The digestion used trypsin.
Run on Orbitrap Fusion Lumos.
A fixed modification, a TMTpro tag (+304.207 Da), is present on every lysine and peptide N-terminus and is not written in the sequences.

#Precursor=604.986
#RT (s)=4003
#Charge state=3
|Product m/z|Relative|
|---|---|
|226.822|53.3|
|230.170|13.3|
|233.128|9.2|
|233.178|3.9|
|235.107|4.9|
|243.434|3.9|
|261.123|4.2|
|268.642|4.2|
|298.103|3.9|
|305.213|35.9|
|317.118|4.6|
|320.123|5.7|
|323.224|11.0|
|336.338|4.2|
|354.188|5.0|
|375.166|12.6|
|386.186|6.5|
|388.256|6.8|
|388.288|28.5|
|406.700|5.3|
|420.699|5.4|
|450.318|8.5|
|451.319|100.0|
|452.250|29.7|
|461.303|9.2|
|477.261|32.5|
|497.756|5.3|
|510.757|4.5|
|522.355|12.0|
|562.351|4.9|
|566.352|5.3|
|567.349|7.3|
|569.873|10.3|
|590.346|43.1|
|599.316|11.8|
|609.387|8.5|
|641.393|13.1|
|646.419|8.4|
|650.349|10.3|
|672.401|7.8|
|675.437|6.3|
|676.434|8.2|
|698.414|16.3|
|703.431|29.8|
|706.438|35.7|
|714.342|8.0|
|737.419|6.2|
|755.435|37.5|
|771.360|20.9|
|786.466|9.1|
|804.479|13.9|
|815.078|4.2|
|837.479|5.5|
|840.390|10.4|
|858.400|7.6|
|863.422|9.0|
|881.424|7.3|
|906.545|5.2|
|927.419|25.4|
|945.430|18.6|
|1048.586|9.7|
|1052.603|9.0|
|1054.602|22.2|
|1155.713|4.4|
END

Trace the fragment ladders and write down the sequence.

The neutral mass of the precursor (m/z 604.986, 3+) is 1811.936 Da.

The y ladder begins at 19.018 (water plus a proton) and is read from the C-terminus:
y1 451.319: +432.301 = K(+304.21)
y2 641.393: +190.074 = W(+3.99)
y3 698.414: +57.021 = G
y4 755.435: +57.021 = G
Last y ion to whole peptide (MH+): 1057.51 = an unread stretch

Stepping through the b ions from the N-terminus, beginning from a proton (1.007):
b1 452.250: +451.243 = M(+15.99) with the terminal +304.21
b2 599.316: +147.066 = F
b3 714.342: +115.026 = D
b4 771.360: +57.018 = G
b5 858.400: +87.040 = S
b6 945.430: +87.030 = S

The complement of y 755.435 lies 113.09 from b 945.430: L/I

Answer: the peptide is M(ox)FDGSSIGGW(kyn)K, with calculated mass 1811.937 Da. The steps do not tell L from I, so the letters chosen there are not shown by the ladders.

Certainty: high
Peak assignments: 305.213 -> cleaved tag; 320.123 -> int. FDG; 451.319 -> y1; 452.250 -> b1; 599.316 -> b2; 641.393 -> y2; 650.349 -> b3-CH4SO; 698.414 -> y3; 714.342 -> b3; 755.435 -> y4; 771.360 -> b4; 840.390 -> b5-H2O; 858.400 -> b5; 927.419 -> b6-H2O; 945.430 -> b6